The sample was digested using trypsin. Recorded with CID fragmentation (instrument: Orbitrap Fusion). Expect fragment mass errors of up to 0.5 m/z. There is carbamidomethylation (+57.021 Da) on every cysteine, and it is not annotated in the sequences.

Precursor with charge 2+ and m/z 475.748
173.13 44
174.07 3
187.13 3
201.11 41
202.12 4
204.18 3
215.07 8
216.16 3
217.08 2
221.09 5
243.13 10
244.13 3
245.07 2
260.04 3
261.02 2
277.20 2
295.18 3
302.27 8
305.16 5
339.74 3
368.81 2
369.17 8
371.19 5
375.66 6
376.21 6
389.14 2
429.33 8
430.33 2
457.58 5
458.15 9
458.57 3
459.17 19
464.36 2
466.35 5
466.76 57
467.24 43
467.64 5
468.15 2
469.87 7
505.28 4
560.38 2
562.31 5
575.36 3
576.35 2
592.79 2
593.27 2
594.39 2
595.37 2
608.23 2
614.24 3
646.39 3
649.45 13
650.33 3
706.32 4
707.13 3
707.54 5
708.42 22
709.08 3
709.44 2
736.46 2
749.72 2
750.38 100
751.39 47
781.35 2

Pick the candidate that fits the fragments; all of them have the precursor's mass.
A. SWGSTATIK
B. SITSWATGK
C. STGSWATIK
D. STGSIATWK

(B)
b and y ions matched in the spectrum: 2 for A, 12 for B, 2 for C and 1 for D.

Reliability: high
Labelled peaks: a2 = 173.13, y2-NH3 = 187.13, b2 = 201.11, y2 = 204.18, b3 = 302.27, y3 = 305.16, b4-H2O = 371.19, y4 = 376.21, b4 = 389.14, precursor-H2O++ = 466.76, y5 = 562.31, b5 = 575.36, b6 = 646.39, y6 = 649.45, y6 iso1 = 650.33, y7 = 750.38, y7 iso1 = 751.39